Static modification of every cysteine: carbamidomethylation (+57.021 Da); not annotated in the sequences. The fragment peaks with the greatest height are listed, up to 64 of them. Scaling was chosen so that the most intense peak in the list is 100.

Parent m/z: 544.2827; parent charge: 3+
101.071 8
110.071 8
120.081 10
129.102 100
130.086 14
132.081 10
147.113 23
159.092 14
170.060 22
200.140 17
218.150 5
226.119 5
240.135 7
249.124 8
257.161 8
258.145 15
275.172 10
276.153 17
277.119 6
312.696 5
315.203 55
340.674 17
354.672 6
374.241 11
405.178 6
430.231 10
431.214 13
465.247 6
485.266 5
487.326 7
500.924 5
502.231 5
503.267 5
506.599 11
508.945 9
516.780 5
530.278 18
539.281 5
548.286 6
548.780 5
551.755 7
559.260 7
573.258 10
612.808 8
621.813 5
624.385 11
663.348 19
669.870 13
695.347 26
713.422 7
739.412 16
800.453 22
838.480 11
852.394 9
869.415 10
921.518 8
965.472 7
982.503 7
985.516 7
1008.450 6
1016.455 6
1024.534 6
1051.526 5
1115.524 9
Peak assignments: Imm-Q 101.071; Imm-H 110.071; Imm-F 120.081; y1-H2O 129.102; y1-NH3 130.086; y1 147.113; y2-H2O 257.161; y2-NH3 258.145; y2 275.172; y5^2+ 312.696; y3 374.241; int FEQ 405.178; int VDHL 465.247; y4 487.326; y12^3+ 506.599; y9-H2O^2+ 548.286; y9-NH3^2+ 548.780; y10-H2O^2+ 612.808; y10^2+ 621.813; y5 624.385; y11-CH4SO^2+ 663.348; y11^2+ 695.347; y6 739.412; y7 838.480; y8-CH4SO 921.518; y8 985.516
Best hit: (ac)-AKFEQM(ox)VDHLVQK
Assignment confidence: 0.99
Error: +4.8 ppm; Explained intensity: 48%; Bond coverage: 11 of 12; Neutral mass: 1629.826 Da; Order not fixed by the main ion series: E4-Q5

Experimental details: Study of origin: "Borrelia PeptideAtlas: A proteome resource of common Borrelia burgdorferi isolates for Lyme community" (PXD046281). Taxon: Borreliella burgdorferi. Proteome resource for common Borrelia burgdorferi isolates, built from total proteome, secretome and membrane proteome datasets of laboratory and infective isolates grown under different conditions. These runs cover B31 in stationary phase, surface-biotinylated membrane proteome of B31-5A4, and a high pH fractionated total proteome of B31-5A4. Conditions of this sample: run type: fraction series; strain: B31-5A4; extract: total proteome, high pH reversed-phase fractionation; fraction: fraction 5.